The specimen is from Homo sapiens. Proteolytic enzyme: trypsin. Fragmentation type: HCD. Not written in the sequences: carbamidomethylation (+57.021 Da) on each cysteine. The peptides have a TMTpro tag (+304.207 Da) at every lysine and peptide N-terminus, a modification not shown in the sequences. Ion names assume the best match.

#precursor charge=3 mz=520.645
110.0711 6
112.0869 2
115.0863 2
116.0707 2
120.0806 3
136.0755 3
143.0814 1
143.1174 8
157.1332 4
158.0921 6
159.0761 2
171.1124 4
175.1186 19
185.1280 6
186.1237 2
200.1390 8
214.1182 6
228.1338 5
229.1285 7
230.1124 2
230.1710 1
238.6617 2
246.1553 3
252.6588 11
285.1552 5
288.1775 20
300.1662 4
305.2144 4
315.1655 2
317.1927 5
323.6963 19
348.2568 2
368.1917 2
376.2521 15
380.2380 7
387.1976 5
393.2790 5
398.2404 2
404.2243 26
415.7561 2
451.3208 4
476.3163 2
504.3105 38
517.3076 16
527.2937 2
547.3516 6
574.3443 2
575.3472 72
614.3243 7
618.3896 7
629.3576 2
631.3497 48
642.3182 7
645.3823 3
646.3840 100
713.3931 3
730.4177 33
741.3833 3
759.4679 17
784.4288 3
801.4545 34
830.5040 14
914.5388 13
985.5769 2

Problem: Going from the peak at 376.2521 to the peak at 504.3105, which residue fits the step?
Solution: The spacing of 128.0584 matches glutamine (Q), whose residue mass is 128.0586.

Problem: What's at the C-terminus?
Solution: R = arginine.

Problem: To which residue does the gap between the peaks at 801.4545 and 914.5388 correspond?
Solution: A difference of 113.0843 is observed; it matches leucine or isoleucine (L/I), residue mass 113.0841.

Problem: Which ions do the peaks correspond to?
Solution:
112.0869  imm(R-NH3)
115.0863  internal AA-CO
143.0814  internal AA
143.1174  internal AV-CO
157.1332  internal AL-CO
158.0921  y1-NH3
159.0761  internal SA
171.1124  internal AV
175.1186  y1
185.1280  internal AL
186.1237  internal VN-CO
200.1390  internal NI-CO
214.1182  internal VN
228.1338  internal NI
229.1285  y2-NH3
230.1124  internal SAA
246.1553  y2
285.1552  internal AVN
300.1662  y3-NH3
305.2144  cleaved tag
315.1655  internal NIS
317.1927  y3
348.2568  a1
376.2521  b1
387.1976  y4-NH3
398.2404  internal LAVN
404.2243  y4
476.3163  a2
504.3105  b2
517.3076  y5
547.3516  a3
575.3472  b3
614.3243  y6-NH3
618.3896  a4
629.3576  b4-NH3
631.3497  y6
646.3840  b4
713.3931  y7-NH3
730.4177  y7
759.4679  b5
784.4288  y8-NH3
801.4545  y8
830.5040  b6
914.5388  y9
985.5769  y10

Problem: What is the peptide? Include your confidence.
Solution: AQAALAVNISAAR (99%)

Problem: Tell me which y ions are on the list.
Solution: y1, y2, y3, y4, y5, y6, y7, y8, y9 and y10.